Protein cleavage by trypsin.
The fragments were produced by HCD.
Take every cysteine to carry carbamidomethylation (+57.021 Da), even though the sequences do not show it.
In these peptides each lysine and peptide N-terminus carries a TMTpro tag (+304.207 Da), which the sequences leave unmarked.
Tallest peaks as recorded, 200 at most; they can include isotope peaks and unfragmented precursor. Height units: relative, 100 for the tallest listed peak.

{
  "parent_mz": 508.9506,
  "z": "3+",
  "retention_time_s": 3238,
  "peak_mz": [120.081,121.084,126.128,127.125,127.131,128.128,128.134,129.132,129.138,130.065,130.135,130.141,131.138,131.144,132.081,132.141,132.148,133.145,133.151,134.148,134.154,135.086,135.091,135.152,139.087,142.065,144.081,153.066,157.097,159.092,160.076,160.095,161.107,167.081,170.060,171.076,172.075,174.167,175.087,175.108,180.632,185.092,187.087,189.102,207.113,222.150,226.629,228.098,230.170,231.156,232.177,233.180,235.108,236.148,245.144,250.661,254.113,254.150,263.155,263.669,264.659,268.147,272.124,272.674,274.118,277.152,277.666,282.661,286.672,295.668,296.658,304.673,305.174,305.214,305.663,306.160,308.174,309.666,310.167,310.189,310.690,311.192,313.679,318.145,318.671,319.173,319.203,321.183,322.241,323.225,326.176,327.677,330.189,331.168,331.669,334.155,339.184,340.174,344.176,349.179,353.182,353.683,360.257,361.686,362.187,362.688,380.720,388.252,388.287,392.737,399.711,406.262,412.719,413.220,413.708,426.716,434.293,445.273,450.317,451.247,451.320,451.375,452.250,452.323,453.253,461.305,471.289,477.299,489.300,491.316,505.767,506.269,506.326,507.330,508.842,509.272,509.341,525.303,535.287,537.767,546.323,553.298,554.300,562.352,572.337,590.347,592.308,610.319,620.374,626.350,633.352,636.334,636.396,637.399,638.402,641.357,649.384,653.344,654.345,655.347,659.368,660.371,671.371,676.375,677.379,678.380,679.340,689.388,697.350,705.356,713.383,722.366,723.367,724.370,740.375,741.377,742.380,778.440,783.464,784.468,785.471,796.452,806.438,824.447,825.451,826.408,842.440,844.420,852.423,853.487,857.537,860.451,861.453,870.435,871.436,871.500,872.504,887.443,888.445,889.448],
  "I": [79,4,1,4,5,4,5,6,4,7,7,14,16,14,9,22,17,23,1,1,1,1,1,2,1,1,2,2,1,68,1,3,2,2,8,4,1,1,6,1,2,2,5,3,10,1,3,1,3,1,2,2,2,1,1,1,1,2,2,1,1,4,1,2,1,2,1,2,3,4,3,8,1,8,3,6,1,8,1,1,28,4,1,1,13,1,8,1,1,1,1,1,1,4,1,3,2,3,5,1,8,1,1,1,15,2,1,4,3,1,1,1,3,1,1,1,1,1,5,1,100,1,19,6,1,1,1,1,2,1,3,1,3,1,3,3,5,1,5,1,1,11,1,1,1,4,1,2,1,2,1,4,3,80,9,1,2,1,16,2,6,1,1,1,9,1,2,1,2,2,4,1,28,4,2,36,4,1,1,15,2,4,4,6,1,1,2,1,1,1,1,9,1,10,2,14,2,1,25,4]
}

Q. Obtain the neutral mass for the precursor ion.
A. Applying (m/z − 1.00728) × 3 yields 1523.830 Da.

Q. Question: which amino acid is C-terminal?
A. K, that is, lysine.

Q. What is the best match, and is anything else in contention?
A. M(ox)TTSFWK
Estimated confidence: 0.99

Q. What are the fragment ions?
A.
120.081 → imm. F
121.084 → imm. F isotope
126.128 → tag reporter
127.125 → tag reporter
127.131 → tag reporter
128.128 → tag reporter
128.134 → tag reporter
129.132 → tag reporter
129.138 → tag reporter
130.135 → tag reporter
130.141 → tag reporter
131.138 → tag reporter
131.144 → tag reporter
132.141 → tag reporter
132.148 → tag reporter
133.145 → tag reporter
133.151 → tag reporter
134.148 → tag reporter
134.154 → tag reporter
135.152 → tag reporter
159.092 → imm. W
160.095 → imm. W isotope
207.113 → SF-CO internal
235.108 → SF internal
305.214 → whole tag
306.160 → FW-CO internal
310.690 → y2-NH3++
311.192 → y2-NH3++ isotope
319.203 → y2++
334.155 → FW internal
392.737 → y3++
434.293 → y1-NH3+
451.320 → y1+
452.250 → b1+
452.323 → y1+ isotope
453.253 → b1+ isotope
489.300 → b2-CH4SO+
525.303 → a2+
535.287 → b2-H2O+
553.298 → b2+
554.300 → b2+ isotope
590.347 → b3-CH4SO+
620.374 → y2-NH3+
626.350 → a3+
636.334 → b3-H2O+
637.399 → y2+
638.402 → y2+ isotope
654.345 → b3+
655.347 → b3+ isotope
677.379 → b4-CH4SO+
678.380 → b4-CH4SO+ isotope
713.383 → a4+
723.367 → b4-H2O+
724.370 → b4-H2O+ isotope
741.377 → b4+
742.380 → b4+ isotope
784.468 → y3+
785.471 → y3+ isotope
824.447 → b5-CH4SO+
825.451 → b5-CH4SO+ isotope
853.487 → y4-H2O+
860.451 → a5+
861.453 → a5+ isotope
870.435 → b5-H2O+
871.436 → b5-H2O+ isotope
871.500 → y4+
872.504 → y4+ isotope
888.445 → b5+
889.448 → b5+ isotope

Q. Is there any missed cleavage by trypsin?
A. No missed sites.

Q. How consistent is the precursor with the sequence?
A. With a calculated m/z of 508.9507, the error comes to -0.2 ppm.

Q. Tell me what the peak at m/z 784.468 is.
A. Peak at m/z 784.468, assigned y3+: the last 3 residues (FWK), charge 1+.

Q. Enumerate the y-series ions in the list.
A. y1, y2, y3 and y4.